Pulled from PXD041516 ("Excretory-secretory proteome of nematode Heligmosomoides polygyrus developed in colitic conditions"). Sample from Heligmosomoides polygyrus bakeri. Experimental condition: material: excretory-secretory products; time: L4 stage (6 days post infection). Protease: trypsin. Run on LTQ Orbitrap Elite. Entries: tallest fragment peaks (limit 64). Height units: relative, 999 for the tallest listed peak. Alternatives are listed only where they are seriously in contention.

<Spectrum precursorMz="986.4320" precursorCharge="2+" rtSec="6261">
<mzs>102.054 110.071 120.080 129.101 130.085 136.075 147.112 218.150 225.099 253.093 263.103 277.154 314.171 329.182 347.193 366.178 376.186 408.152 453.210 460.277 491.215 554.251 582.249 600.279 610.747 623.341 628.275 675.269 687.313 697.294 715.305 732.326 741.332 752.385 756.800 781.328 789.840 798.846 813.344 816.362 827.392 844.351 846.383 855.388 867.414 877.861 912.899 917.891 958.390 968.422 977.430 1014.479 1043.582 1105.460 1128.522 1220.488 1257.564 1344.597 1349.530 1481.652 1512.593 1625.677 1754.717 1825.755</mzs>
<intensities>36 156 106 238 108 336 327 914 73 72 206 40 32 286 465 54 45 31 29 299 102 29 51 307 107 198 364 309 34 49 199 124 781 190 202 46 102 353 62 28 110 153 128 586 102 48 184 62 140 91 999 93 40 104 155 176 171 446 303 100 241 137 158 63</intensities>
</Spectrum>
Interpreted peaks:
| m/z | ion |
|---|---|
| 147.11 | y1 +K |
| 218.15 | y2 +A |
| 347.19 | y3 +E |
| 460.28 | y4 +L |
| 623.34 | y5 +Y |
| 752.39 | y6 +E |
| 867.41 | y7 +D |
| 1014.48 | y8 +F |
| 1128.52 | y9 +N |
| 1257.56 | y10 +E |
| 1344.60 | y11 +S |
| 1481.65 | y12 +H |
| 741.33 | y12^2 |
| 798.85 | y13^2 +D |
| 855.39 | y14^2 +L |
| 912.90 | y15^2 +D |
| 263.10 | b2 +FD |
| 376.19 | b3 +L |
| 491.22 | b4 +D |
| 628.28 | b5 +H |
| 715.31 | b6 +S |
| 844.35 | b7 +E |
| 958.39 | b8 +N |
| 1105.46 | b9 +F |
| 1220.49 | b10 +D |
| 610.75 | b10^2 |
| 1349.53 | b11 +E |
| 675.27 | b11^2 |
| 1512.59 | b12 +Y |
| 756.80 | b12^2 |
| 1625.68 | b13 +L |
| 813.34 | b13^2 |
| 1754.72 | b14 +E |
| 877.86 | b14^2 |
| 1825.76 | b15 +A |
| 129.10 | y1-H2O |
| 130.09 | y1-NH3 |
| 329.18 | y3-H2O |
| 732.33 | y12-H2O^2 |
| 789.84 | y13-H2O^2 |
| 846.38 | y14-H2O^2 |
| 697.29 | b6-H2O |
| 600.28 | a5 |
| 687.31 | a6 |
| 977.43 | precursor-H2O^2 |
| 225.10 | int(HS) |
| 253.09 | int(DH) |
| 277.15 | int(YL) |
| 314.17 | int(LEA) |
| 366.18 | int(LDH) |
| 453.21 | int(LDHS) |
| 102.05 | immonium E |
| 110.07 | immonium H |
| 120.08 | immonium F |
| 136.08 | immonium Y |
Rank 1: FDLDHSENFDEYLEAK - firm, 99%
Mods: none; Molecular formula: C88H122N20O32; Precursor error: -2.0 ppm; Intensity explained: 96%; Backbone bonds with an ion: 15 of 15; Residues the ladder does not order: none